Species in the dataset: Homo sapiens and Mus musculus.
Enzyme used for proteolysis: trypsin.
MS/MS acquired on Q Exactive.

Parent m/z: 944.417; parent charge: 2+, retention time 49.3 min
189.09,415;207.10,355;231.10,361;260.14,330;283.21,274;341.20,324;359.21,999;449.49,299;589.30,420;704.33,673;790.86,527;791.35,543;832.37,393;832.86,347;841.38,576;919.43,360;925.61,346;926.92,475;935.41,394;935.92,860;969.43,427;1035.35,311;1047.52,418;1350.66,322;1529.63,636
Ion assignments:
  207.10 y(2) +ST
  969.43 y(9)
  1529.63 y(14)
  260.14 b(2) +KM
  359.21 b(3) +V
  589.30 b(5) +TE
  704.33 b(6) +D
  919.43 b(8) +QS
  1047.52 b(9) +K
  790.86 b(14)++
  841.38 b(15)++ +T
  189.09 y(2)-H2O
  341.20 b(3)-H2O
  832.86 b(15)-NH3++
  935.41 precursor-H2O++
  935.92 precursor-NH3++
  231.10 int(TE)
Peptide: KMVTEDQSKATEECTST
Confidence: 0.98
Mods: none
Calculated mass: 1886.8238 Da
Matched intensity: 74%
Bond coverage: 8 of 16
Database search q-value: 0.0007
Protein: Large ribosomal subunit protein mL39 (MRPL39, Q9NYK5)
Position in protein: 322-338
Precursor neutral mass: 1886.819 Da